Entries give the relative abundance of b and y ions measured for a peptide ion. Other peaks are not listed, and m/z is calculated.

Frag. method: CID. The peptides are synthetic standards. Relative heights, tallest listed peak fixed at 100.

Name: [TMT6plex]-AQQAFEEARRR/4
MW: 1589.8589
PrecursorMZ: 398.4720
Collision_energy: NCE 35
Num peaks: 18
175.119 3 y1
229.805 1 y5 3+
272.819 1 y6 3+
279.683 20 y4 2+
301.207 6 b1
321.842 17 y7 3+
344.204 5 y5 2+
345.521 9 y8 3+
408.725 20 y6 2+
429.266 14 b2
472.923 9 b10 3+
482.260 100 y7 2+
487.321 1 y3
517.778 37 y8 2+
557.324 16 b3
558.358 5 y4
581.807 9 y9 2+
628.362 4 b4

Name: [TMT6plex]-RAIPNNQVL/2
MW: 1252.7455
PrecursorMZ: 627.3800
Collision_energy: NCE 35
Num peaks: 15
359.229 1 y3
386.271 2 b1
391.248 2 b5 2+
448.269 5 b6 2+
457.308 9 b2
512.298 100 b7 2+
561.833 66 b8 2+
570.393 43 b3
587.315 2 y5
667.445 2 b4
684.367 14 y6
781.488 2 b5
797.452 1 y7
895.531 4 b6
1023.590 6 b7

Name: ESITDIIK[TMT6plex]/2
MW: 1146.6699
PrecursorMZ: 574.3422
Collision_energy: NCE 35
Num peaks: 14
330.166 3 b3
359.239 3 y4 2+
376.276 80 y1
409.763 2 y5 2+
431.214 6 b4
466.305 5 y6 2+
489.360 100 y2
509.821 10 y7 2+
546.241 17 b5
602.444 17 y3
659.325 28 b6
717.471 14 y4
772.409 18 b7
818.518 15 y5

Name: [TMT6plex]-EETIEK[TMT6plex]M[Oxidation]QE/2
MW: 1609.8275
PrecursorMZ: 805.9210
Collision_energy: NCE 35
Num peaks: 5
488.255 50 b2
594.847 50 b6 2+
732.394 100 b8 2+
780.412 50 y4
831.430 50 b5